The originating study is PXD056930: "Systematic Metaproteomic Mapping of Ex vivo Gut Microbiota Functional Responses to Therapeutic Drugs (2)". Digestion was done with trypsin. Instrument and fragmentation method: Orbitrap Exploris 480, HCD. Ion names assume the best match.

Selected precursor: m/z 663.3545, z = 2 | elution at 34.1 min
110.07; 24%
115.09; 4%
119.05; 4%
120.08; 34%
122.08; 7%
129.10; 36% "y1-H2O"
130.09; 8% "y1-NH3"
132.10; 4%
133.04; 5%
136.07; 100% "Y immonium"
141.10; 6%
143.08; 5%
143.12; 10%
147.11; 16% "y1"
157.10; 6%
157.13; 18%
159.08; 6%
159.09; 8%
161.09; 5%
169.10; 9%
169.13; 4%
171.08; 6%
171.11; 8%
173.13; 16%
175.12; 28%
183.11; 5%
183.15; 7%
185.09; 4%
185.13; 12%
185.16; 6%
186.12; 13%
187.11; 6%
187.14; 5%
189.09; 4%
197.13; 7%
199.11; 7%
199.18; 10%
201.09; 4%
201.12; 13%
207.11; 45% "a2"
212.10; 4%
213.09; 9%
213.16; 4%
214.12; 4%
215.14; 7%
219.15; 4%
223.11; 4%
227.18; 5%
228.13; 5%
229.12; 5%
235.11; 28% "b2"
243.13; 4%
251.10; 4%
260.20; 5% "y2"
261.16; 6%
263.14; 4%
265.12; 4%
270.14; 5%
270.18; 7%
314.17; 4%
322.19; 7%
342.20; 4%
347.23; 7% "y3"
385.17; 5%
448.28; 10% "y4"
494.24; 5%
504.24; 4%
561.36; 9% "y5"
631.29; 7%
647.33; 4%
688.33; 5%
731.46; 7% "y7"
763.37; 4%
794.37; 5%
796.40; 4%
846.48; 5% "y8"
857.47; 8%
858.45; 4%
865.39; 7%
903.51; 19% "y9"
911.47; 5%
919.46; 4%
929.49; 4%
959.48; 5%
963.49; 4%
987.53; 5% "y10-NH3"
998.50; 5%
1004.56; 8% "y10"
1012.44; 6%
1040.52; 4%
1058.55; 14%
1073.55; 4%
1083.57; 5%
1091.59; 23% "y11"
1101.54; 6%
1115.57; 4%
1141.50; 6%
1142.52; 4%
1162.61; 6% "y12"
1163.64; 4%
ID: YASTGDGILTSLK
Est. probability: 0.99
Modifications: none
Formula: C58H96N14O21
Monoisotopic mass: 1324.6874 Da
Precursor mass error: +5.3 ppm
Intensity explained: 38%
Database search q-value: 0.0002